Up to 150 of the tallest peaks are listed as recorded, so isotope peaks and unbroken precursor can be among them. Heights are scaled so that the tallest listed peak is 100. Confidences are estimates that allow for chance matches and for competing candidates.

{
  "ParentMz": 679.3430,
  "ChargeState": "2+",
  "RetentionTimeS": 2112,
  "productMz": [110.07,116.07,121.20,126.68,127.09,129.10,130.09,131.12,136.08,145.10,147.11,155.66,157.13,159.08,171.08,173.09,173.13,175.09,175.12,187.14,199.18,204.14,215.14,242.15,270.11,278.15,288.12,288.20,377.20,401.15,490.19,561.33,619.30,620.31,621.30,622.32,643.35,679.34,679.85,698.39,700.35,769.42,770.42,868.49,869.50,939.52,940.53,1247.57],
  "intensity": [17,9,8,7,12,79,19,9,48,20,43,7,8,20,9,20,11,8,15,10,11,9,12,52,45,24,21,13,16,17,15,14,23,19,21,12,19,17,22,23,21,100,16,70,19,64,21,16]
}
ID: ASEMAVAHALTEK (confidence 99%)
Mods: none
Formula: C57H96N16O20S
Mass error: +0.5 ppm
Explained intensity: 63%
Cleavages seen: 8 of 12
Protein: T-complex protein 1 subunit gamma (CCT3, P49368)
Measured neutral mass: 1356.671 Da
Ions assigned:
110.07: Imm-H
129.10: y1-H2O
130.09: y1-NH3
147.11: y1
159.08: b2
187.14: internal-LT-CO
215.14: internal-LT
242.15: internal-AVA
270.11: b3-H2O
288.12: b3
377.20: y3
401.15: b4-H2O
490.19: b5
679.34: precursor++
698.39: y6
769.42: y7
770.42: y7 isotope
868.49: y8
869.50: y8 isotope
939.52: y9
940.53: y9 isotope

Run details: The biological material was derived from Homo sapiens. For these spectra the fragmentation method was HCD.